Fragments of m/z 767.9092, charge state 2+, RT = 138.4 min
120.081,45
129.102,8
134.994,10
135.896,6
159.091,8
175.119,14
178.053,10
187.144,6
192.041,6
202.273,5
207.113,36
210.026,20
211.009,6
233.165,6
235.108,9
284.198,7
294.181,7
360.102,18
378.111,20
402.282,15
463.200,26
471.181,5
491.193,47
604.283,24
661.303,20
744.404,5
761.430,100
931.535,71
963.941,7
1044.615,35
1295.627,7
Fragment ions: 175.119 y(1) +R, 402.282 y(3) +KV, 761.430 y(6) +PFD, 931.535 y(8) +GI, 1044.615 y(9) +L, 378.111 b(3) +C(+39.99)SF, 491.193 b(4) +I, 604.283 b(5) +L, 661.303 b(6) +G, 744.404 y(6)-NH3, 360.102 b(3)-H2O, 463.200 a(4), 207.113 internal-SF-CO, 235.108 internal-SF, 284.198 internal-ILG, 120.081 imm. F
Proposed peptides:
1. C(+39.99)SFILGIPFDKVR [70%]

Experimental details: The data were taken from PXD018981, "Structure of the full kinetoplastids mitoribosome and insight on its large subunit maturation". The study's record names Leishmania tarentolae and Trypanosoma cruzi cruzi. The digest was prepared with trypsin. Mass spectrometer: Q Exactive. Fragmentation method: HCD.